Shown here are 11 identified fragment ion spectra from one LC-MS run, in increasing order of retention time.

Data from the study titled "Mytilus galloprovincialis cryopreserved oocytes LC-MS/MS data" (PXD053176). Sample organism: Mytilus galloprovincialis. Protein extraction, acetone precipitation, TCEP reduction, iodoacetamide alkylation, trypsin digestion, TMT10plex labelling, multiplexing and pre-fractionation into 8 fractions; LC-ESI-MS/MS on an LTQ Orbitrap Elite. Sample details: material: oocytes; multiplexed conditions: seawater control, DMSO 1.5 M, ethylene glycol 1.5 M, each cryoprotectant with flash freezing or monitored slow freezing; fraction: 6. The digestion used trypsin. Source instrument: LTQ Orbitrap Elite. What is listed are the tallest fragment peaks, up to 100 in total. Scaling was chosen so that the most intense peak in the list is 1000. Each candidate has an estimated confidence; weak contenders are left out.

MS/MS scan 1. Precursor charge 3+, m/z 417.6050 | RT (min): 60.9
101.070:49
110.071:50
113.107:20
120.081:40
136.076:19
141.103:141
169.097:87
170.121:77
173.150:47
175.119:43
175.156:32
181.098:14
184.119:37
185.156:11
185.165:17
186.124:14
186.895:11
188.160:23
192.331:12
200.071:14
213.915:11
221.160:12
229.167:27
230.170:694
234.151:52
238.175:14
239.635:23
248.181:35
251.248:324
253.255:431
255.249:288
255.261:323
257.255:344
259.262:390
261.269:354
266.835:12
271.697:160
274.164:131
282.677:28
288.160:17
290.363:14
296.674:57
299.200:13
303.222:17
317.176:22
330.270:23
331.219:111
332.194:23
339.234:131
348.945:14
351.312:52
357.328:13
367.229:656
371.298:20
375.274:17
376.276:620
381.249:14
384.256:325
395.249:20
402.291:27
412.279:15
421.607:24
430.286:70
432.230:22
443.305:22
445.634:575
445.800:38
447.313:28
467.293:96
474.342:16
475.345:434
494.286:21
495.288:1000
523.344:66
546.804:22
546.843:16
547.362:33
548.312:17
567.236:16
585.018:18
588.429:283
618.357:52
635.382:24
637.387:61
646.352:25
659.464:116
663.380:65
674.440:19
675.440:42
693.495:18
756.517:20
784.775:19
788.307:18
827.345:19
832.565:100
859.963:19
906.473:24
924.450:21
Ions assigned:
ion	m/z
b2	495.288
whole tag	230.170
b1	367.229
y1	376.276
y2	475.345
y3	588.429
a1	339.234
y4	659.464
a2	467.293
b4	663.380
b3^2	296.674
Imm-H	110.071
Imm-Q	101.070
b1^2	184.119
b4-17	646.352
a4	635.382
b4^2	332.194
b2-17^2	239.635
y5	756.517
b3-17^2	288.160
y2^2	238.175
int(PALV)	381.249
Interpretation: (+229.16)-HQPALVK(+229.16) (0.99)
Theoretical neutral mass: 1249.7912 Da | Explained intensity: 44% | Bonds covered: 6 of 6 | Residues the ladder does not order: none

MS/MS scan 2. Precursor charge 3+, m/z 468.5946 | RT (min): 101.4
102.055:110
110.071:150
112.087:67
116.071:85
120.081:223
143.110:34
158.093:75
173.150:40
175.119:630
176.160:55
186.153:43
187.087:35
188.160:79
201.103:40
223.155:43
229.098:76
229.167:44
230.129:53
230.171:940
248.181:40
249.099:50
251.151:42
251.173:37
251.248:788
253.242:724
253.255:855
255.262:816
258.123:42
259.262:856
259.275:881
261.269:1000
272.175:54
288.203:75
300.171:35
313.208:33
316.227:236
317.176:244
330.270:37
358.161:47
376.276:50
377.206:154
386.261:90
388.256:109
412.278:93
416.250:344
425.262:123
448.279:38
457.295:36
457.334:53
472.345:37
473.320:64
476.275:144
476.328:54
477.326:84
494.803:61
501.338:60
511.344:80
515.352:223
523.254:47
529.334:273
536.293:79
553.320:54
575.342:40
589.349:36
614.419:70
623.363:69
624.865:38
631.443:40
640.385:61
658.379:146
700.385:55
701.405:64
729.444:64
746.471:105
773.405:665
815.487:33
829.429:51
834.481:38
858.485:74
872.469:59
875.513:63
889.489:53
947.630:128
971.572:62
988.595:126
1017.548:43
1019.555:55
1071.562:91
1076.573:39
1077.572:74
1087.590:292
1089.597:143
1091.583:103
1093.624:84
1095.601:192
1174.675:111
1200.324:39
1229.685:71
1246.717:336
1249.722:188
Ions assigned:
ion	m/z
whole tag	230.171
y1	175.119
Imm-F	120.081
b1	377.206
Imm-H	110.071
b2	476.275
y3	425.262
Imm-E	102.055
b2-64	412.278
b3-64	511.344
y4-17	536.293
y1-17	158.093
y2	288.203
Imm-R-17	112.087
b4-64	640.385
y5	700.385
y4	553.320
y6	829.429
b3	575.342
a2	448.279
Interpretation: (+229.16)-M(+15.99)VVEFQHLR (0.90)
Theoretical neutral mass: 1402.7594 Da | Explained intensity: 20% | Bonds covered: 8 of 8 | Species: Mytilus galloprovincialis | Residues the ladder does not order: none
Likely also present: (+229.16)-WLEDVK(+229.16)R, charge 3, m/z 468.62; its peaks: b2 529.334, y3 631.443, b3 658.379, y4 746.471, b4 773.405, b5 872.469, y5 875.513, y6 988.595

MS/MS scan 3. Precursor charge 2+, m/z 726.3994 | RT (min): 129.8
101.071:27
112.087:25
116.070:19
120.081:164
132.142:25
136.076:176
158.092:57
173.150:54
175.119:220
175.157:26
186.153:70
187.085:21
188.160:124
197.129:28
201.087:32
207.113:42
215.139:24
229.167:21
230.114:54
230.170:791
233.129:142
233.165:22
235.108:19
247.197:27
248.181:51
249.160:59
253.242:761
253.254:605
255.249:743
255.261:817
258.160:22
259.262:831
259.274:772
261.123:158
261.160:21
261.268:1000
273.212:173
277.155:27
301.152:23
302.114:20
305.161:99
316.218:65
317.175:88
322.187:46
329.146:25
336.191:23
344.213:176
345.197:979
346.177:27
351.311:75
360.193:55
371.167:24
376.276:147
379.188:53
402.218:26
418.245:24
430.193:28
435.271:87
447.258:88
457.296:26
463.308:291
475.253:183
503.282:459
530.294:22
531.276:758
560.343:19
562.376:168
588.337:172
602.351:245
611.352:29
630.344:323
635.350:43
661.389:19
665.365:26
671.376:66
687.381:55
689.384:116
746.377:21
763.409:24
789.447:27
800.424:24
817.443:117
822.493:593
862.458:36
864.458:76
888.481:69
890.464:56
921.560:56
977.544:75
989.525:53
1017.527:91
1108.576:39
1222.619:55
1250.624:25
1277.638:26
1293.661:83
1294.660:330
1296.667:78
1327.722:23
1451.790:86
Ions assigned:
ion	m/z
whole tag	230.170
y1	175.119
b2	475.253
b1	344.213
b3	588.337
Imm-F	120.081
b5	817.443
b4	689.384
y2-17	305.161
b7	1017.527
a2	447.258
y3	435.271
parent	1451.790
y7	864.458
y8	977.544
b6	888.481
b4-18	671.376
a1	316.218
y1-17	158.092
a7	989.525
y2	322.187
y5	635.350
y9	1108.576
a5	789.447
Imm-Q	101.071
Imm-R-17	112.087
y6	763.409
y3-17	418.245
b5-17	800.424
y6-17	746.377
a3	560.343
a4	661.389
Interpretation: (+229.16)-NMLTQAELFR (0.90)
Theoretical neutral mass: 1450.7805 Da | Explained intensity: 21% | Bonds covered: 9 of 9 | Species: Mytilus galloprovincialis | Residues the ladder does not order: none

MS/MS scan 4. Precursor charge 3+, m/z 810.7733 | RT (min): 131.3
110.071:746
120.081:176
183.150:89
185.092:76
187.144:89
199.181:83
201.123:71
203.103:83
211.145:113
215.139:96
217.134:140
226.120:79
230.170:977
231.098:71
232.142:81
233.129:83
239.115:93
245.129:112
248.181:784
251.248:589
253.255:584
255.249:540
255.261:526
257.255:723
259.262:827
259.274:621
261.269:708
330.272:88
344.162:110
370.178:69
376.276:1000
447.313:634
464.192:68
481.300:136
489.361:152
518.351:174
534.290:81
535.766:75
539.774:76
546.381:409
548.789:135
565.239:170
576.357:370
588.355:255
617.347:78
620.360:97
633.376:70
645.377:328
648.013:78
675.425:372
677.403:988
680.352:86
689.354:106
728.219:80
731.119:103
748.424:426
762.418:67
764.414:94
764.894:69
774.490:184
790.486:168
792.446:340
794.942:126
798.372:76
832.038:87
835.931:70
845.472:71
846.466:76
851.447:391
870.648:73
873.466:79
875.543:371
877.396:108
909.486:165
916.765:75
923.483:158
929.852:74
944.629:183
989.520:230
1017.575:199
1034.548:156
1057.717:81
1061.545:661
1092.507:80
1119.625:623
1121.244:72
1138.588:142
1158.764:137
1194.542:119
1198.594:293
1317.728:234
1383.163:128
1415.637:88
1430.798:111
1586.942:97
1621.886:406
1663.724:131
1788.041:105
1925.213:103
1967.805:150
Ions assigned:
ion	m/z
y1	376.276
whole tag	230.170
Imm-H	110.071
b7	1061.545
y2	447.313
y8	1119.625
b4	748.424
b8	1198.594
Imm-F	120.081
y3	518.351
y6	909.486
b3	620.360
b5	845.472
y4	633.376
y5	762.418
Interpretation: (+229.16)-LYNQPSEHLPLFEDAAK(+229.16) (0.99)
Theoretical neutral mass: 2429.2997 Da | Explained intensity: 26% | Bonds covered: 12 of 16 | Species: Mytilus galloprovincialis | Residues the ladder does not order: L1-N3, S6-E7, P10-L11

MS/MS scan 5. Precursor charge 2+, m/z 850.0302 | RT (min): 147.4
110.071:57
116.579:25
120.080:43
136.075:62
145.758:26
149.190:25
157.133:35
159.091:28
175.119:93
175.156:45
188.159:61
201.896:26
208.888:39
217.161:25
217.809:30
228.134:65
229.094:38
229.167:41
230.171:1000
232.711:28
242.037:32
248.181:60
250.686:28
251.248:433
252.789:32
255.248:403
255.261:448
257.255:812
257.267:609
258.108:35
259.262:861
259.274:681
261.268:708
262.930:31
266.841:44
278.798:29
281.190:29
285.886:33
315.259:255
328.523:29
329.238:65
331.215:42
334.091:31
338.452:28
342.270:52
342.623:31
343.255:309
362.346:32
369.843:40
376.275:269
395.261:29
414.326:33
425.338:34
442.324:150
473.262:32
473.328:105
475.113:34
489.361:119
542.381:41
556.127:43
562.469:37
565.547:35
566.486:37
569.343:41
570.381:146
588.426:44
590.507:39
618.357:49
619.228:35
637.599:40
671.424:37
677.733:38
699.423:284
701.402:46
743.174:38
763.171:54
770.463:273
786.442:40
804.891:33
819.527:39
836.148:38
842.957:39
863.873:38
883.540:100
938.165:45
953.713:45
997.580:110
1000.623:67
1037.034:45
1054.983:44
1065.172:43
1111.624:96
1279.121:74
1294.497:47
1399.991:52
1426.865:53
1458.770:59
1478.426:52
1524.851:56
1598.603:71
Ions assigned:
ion	m/z
whole tag	230.171
b1	343.255
b4	699.423
b5	770.463
y1	376.275
a1	315.259
b2	442.324
b3	570.381
y2	489.361
b7	997.580
b6	883.540
b8	1111.624
y7	1000.623
y3	588.426
a3	542.381
a4	671.424
a2	414.326
Interpretation: (+229.16)-IVQEALNNVIK(+229.16) (0.99)
Theoretical neutral mass: 1698.0446 Da | Explained intensity: 29% | Bonds covered: 10 of 10 | Residues the ladder does not order: none

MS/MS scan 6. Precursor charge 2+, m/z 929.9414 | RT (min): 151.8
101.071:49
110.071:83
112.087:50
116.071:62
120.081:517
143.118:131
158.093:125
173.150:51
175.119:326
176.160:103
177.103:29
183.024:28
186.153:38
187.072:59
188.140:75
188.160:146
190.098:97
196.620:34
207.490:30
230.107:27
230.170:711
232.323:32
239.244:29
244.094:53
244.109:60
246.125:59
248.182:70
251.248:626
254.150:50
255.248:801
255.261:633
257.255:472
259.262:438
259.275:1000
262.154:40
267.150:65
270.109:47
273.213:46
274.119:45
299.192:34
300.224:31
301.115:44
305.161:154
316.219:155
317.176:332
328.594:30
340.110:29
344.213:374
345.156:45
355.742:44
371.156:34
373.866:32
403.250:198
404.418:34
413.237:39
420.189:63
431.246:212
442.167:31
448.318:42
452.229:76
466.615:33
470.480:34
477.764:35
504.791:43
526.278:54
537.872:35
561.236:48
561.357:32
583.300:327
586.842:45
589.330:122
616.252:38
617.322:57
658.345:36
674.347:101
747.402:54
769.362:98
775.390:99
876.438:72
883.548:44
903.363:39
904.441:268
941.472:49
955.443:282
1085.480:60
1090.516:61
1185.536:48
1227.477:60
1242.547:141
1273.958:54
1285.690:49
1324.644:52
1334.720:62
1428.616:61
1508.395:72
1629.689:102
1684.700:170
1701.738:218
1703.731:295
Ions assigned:
ion	m/z
whole tag	230.170
Imm-F	120.081
b1	344.213
y5	583.300
y1	175.119
y8	955.443
b6	904.441
b2	431.246
a2	403.250
a1	316.219
y2-17	305.161
y11	1242.547
y1-17	158.093
a3	589.330
b4	674.347
b5	775.390
y7	769.362
y3-17	452.229
a6	876.438
b7	1090.516
b3	617.322
a5	747.402
y4	526.278
int(GEG)	244.094
Imm-R-17	112.087
y10	1185.536
int(WGT)	345.156
int(GEGG)	301.115
b2-18	413.237
Interpretation: (+229.16)-NSWGTEWGEGGFFR (0.99)
Theoretical neutral mass: 1857.8637 Da | Explained intensity: 38% | Bonds covered: 10 of 13 | Species: Mytilus galloprovincialis | Residues the ladder does not order: G8-E9, G11-F13

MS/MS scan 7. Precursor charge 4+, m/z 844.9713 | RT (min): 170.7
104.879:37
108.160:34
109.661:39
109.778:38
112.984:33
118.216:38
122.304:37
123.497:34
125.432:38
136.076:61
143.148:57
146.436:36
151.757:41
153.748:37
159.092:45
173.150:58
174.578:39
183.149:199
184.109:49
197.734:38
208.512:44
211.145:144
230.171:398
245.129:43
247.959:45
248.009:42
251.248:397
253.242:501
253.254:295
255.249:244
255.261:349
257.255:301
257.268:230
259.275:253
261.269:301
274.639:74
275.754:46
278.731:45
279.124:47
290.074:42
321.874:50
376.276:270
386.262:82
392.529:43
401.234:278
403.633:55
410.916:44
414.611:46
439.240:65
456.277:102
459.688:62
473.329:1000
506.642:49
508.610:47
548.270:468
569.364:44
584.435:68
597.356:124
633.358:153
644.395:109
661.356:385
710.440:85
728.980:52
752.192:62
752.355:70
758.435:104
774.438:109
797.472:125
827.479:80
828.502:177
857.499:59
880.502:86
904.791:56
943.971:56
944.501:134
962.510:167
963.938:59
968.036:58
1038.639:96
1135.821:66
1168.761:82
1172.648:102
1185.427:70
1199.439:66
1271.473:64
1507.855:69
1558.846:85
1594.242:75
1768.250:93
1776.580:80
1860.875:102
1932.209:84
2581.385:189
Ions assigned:
ion	m/z
y2	473.329
b3	548.270
whole tag	230.171
b4	661.356
b2	401.234
y1	376.276
b7	962.510
a4	633.358
b7-18	944.501
b6-64	797.472
b4-64	597.356
b5	774.438
y4	644.395
y5	758.435
b9	1172.648
b5-64	710.440
int(IK(+229.16)I)	584.435
Imm-Y	136.076
y6	857.499
y3-18	569.364
Interpretation: (+229.16)-GNM(+15.99)LLSTPILEDIK(+229.16)IEYDVNGNPK(+229.16) (0.90)
Theoretical neutral mass: 3375.8568 Da | Explained intensity: 38% | Bonds covered: 11 of 23 | Species: Mytilus galloprovincialis | Residues the ladder does not order: G1-N2, S6-T7, P8-I9, L10-D18, G21-N22

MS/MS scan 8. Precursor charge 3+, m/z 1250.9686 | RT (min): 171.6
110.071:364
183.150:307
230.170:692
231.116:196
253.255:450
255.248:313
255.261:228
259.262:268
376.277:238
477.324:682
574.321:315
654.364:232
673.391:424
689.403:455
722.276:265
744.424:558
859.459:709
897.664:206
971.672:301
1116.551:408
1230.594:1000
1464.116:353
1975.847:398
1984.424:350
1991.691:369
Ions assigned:
ion	m/z
b10	1230.594
b7	859.459
whole tag	230.170
y2	477.324
b6	744.424
y4	689.403
b5	673.391
b9	1116.551
Imm-H	110.071
b4	574.321
y1	376.277
int(PLVMNV)	654.364
int(MV)	231.116
Interpretation: (+229.16)-GVGMVADQENPLVMNVLHASSTAYSFNPDTK(+229.16) (0.90)
Theoretical neutral mass: 3749.8799 Da | Explained intensity: 62% | Bonds covered: 9 of 30 | Residues the ladder does not order: G1-M4, Q8-E9, P11-N27, P28-D29

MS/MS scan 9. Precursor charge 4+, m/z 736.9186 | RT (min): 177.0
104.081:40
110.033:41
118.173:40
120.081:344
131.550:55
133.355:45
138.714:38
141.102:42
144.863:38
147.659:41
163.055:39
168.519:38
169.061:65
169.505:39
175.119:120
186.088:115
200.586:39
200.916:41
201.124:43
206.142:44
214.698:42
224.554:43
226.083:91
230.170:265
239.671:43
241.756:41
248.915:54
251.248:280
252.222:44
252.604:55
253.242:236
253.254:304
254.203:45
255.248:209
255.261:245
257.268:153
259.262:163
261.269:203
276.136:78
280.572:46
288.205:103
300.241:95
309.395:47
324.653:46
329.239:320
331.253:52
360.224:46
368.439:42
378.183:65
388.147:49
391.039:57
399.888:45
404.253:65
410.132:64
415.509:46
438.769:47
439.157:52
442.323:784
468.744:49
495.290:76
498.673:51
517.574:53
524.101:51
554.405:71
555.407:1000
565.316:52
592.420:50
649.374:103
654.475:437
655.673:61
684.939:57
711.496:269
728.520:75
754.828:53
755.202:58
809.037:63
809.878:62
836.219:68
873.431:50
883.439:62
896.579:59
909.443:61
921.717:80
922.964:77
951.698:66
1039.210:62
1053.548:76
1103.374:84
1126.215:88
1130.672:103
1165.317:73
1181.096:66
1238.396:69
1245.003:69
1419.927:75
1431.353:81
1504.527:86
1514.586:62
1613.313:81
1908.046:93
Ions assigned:
ion	m/z
b3	555.407
b2	442.323
b4	654.475
Imm-F	120.081
b1	329.239
b5	711.496
whole tag	230.170
y1	175.119
y2	288.205
y7	1130.672
y16^2	1053.548
b7	896.579
int(QGSD)	388.147
Interpretation: (+229.16)-VLIVGQGSDLFQNVDDIK(+229.16)QELR (0.90)
Theoretical neutral mass: 2943.6435 Da | Explained intensity: 38% | Bonds covered: 10 of 21 | Species: Mytilus galloprovincialis | Residues the ladder does not order: S8-D15, D16-E20

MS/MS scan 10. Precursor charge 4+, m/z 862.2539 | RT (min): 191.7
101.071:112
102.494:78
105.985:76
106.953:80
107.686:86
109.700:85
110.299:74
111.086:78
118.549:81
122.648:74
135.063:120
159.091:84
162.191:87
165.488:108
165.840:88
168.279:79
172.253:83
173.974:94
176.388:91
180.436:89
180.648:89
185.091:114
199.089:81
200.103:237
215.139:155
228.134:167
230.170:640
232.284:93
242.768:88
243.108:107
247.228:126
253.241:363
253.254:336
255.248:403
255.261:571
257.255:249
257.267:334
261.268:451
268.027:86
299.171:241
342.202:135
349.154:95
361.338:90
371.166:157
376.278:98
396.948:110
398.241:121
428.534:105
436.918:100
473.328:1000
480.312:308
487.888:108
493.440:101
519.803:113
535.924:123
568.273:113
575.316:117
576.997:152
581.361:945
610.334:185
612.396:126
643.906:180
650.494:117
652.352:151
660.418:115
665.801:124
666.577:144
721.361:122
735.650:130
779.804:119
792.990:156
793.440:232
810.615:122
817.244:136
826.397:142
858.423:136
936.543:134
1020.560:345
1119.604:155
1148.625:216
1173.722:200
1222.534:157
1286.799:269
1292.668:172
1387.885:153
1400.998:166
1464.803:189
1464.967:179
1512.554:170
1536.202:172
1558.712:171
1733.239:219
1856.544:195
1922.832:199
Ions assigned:
ion	m/z
y2	473.328
b3	581.361
whole tag	230.170
b8	1020.560
b2	480.312
y7	1286.799
int(VQA)	299.171
b5	793.440
b9	1148.625
y6	1173.722
b10^2	610.334
y7^2	643.906
int(LGG)	228.134
y10^2	792.990
int(LEV)	342.202
int(VVQA)	398.241
int(PDLGGQ)	568.273
Imm-Q	101.071
int(GGQ)	243.108
y1	376.278
Interpretation: (+229.16)-IHTPDLGGQATTLEVVQAVIDDIK(+229.16)PK(+229.16) (0.90)
Theoretical neutral mass: 3444.9801 Da | Explained intensity: 35% | Bonds covered: 11 of 25 | Species: Mytilus galloprovincialis | Residues the ladder does not order: I1-H2, P4-D5, L6-G8, T11-V16, Q17-V19, D21-K24

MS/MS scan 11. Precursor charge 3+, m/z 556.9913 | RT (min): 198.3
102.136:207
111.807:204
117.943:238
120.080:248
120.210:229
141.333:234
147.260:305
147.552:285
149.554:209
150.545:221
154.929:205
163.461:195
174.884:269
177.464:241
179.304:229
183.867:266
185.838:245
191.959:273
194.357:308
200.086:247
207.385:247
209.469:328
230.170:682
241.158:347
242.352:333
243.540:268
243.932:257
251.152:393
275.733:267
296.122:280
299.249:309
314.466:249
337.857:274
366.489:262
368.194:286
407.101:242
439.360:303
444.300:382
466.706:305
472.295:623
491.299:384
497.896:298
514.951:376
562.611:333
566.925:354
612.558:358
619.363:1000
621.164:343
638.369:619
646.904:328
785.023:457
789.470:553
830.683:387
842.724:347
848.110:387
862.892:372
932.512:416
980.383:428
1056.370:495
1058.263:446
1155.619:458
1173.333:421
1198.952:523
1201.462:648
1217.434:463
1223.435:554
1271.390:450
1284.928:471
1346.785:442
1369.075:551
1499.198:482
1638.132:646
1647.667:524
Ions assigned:
ion	m/z
b3	619.363
whole tag	230.170
b2	472.295
y3	638.369
b5	789.470
y2	491.299
a2	444.300
Imm-F	120.080
Interpretation: (+229.16)-LEFVAELFDK(+229.16) (0.90)
Theoretical neutral mass: 1667.9540 Da | Explained intensity: 17% | Bonds covered: 5 of 9 | Species: Mytilus galloprovincialis | Residues the ladder does not order: L1-E2, V4-A5, E6-L7, D9-K10